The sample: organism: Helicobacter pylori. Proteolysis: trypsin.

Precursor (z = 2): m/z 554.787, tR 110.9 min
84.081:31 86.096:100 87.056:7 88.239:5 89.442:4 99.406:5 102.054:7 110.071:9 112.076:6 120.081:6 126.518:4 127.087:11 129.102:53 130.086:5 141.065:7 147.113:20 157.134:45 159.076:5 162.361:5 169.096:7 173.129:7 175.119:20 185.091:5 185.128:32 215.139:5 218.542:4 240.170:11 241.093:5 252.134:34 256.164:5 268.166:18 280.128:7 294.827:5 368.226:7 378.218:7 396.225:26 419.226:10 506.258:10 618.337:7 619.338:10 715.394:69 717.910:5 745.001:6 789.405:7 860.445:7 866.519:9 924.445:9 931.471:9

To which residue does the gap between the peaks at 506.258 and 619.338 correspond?
The gap comes to 113.080. The residue that fits is leucine or isoleucine (L/I), residue mass 113.084.

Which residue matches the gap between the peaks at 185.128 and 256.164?
The spacing of 71.036 matches alanine (A), whose residue mass is 71.037.

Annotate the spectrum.
y1 +K 147.113; y4 +TGN 419.226; y5 +S 506.258; y6 +L 619.338; y9 +ASM[Oxidation] 924.445; b2 +IA 185.128; b3 +A 256.164; y1-H2O 129.102; y1-NH3 130.086; y8-CH4SO 789.405; y9-CH4SO 860.445; a2 157.134; immonium K-NH3 84.081; immonium L/I 86.096; immonium N 87.056

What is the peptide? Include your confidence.
1) IAASM[Oxidation]LSTGNK - confident, 99%